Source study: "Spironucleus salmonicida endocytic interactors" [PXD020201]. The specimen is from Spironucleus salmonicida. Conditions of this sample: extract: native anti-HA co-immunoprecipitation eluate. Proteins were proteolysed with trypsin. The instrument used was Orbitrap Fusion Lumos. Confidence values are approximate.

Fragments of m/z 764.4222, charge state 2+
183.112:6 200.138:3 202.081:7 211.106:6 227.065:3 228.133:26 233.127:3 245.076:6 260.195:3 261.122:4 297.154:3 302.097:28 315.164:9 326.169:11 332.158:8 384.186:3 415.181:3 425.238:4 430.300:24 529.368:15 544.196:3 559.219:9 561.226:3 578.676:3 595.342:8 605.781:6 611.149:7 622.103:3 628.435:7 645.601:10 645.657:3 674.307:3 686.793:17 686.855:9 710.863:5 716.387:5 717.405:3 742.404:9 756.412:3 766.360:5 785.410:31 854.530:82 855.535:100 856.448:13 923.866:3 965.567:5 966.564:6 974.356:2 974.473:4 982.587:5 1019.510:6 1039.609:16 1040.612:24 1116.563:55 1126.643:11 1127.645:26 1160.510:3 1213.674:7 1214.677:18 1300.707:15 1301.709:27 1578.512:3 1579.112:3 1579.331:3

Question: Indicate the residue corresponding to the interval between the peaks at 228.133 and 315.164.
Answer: The distance between the peaks is 87.031, which fits the residue mass of serine (S), 87.032.

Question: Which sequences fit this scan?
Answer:
  INSSSGQPEVVGLLK (confidence 0.99)

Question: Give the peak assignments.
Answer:
260.195 → y2
430.300 → y4
529.368 → y5
628.435 → y6
854.530 → y8
982.587 → y9
1039.609 → y10
1126.643 → y11
1213.674 → y12
1300.707 → y13
228.133 → b2
315.164 → b3
674.307 → b7
965.567 → y9-NH3
211.106 → b2-NH3
297.154 → b3-H2O
384.186 → b4-H2O
200.138 → a2
326.169 → internal-PEV
425.238 → internal-PEVV
595.342 → internal-PEVVGL
966.564 → y9-NH3 isotope

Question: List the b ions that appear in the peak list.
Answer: b2, b3 and b7.